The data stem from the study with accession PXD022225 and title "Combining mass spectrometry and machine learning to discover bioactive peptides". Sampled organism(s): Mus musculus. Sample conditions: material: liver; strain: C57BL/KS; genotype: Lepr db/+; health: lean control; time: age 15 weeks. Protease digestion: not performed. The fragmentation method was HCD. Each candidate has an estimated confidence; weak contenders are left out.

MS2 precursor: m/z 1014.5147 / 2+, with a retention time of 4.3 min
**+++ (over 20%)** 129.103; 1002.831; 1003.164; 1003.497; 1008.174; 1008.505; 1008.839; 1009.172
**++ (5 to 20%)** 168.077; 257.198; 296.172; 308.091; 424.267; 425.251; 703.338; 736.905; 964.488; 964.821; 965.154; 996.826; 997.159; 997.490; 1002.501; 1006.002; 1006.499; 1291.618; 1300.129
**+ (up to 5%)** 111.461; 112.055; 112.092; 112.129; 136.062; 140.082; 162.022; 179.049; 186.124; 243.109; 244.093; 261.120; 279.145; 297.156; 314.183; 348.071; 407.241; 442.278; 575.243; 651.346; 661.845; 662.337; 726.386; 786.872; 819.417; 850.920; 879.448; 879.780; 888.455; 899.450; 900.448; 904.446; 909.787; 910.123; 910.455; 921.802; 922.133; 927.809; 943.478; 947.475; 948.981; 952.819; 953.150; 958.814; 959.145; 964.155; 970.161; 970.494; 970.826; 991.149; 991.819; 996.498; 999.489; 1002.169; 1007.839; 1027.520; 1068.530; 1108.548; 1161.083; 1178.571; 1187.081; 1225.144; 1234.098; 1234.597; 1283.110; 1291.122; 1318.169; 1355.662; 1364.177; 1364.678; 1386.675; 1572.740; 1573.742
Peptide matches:
- QGKKGEGAQNQAKKGEGAQN (0.70)
- QAKKGEGAQNQGKKGEGAQN (0.15)
Peak assignments for the first candidate: b2-H2O 168.077 | y2-H2O 243.109 | y2-NH3 244.093 | y2 261.120 | b3-H2O 296.172 | b3-NH3 297.156 | b3 314.183 | b4-H2O 424.267 | b4-NH3 425.251 | b4 442.278 | y6 575.243 | y7 703.338 | precursor-NH3²⁺ 1006.002 | precursor-NH3²⁺+i 1006.499 | b11-H2O 1108.548